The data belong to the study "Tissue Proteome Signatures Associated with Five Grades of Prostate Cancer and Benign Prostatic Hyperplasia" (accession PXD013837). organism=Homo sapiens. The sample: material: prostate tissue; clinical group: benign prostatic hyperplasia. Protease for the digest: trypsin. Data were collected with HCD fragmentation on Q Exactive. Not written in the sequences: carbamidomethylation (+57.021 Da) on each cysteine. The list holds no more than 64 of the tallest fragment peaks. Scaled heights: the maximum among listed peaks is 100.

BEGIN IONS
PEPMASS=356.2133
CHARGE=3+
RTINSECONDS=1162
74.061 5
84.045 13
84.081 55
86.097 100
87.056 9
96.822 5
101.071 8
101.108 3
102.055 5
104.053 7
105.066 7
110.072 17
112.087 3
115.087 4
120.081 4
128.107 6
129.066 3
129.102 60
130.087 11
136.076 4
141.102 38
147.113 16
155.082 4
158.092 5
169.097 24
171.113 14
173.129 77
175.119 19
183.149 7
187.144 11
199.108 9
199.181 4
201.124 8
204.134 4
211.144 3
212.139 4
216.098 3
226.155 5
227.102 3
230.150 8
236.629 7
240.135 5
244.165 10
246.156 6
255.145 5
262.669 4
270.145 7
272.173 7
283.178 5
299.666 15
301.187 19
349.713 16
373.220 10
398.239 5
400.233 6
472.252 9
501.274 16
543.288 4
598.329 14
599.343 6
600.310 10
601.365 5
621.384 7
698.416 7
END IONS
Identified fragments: 147.113: y1, 74.061: y1²⁺, 204.134: y2, 301.187: y3, 601.365: y6, 698.416: y7, 349.713: y7²⁺, 201.124: b2, 129.102: y1-H2O, 130.087: y1-NH3, 283.178: y3-H2O, 173.129: a2, 240.135: internal-APA, 270.145: internal-PAT, 398.239: internal-PATK, 84.081: immonium K-NH3, 86.097: immonium L/I, 101.108: immonium K
Best hit: SIPAPATKPGK (99%)
PTMs: none; Theoretical neutral mass: 1065.6182 Da; Protein: Acrosomal protein KIAA1210 (KIAA1210, Q9ULL0); Residues: 1421-1431; Taxon: Homo sapiens; Precursor neutral mass: 1065.618 Da